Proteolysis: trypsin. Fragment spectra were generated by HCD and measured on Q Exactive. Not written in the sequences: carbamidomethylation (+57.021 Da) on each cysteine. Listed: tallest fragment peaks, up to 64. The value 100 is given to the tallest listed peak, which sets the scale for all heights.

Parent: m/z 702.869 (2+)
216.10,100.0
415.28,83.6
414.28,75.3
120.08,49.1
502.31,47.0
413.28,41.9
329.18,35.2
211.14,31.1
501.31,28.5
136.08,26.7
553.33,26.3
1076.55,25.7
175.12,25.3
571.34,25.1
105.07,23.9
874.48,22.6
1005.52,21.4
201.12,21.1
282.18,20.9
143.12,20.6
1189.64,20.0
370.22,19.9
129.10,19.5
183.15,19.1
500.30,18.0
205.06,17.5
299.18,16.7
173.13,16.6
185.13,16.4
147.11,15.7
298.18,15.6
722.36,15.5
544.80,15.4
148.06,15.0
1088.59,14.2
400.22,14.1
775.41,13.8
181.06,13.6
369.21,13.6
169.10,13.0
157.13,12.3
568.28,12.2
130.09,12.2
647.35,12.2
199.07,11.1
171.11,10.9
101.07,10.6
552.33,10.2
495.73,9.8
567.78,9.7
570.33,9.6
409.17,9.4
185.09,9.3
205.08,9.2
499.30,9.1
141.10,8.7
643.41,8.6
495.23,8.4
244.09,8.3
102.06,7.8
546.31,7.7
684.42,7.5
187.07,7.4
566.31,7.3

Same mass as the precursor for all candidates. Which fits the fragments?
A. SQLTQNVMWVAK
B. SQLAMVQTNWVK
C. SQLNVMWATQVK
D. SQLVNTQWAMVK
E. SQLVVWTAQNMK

Pick B, SQLAMVQTNWVK. In terms of matched b and y ions, the counts are 5 for A, 11 for B, 5 for C, 5 for D and 5 for E.

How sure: 99%
Identified fragments:
b2 216.10
b3 329.18
y9 1076.55
y7 874.48
y8 1005.52
y10 1189.64
y1-H2O 129.10
y1 147.11
b4 400.22
y6 775.41
y1-NH3 130.09
y5 647.35
b2-NH3 199.07
Q immonium 101.07
y4 546.31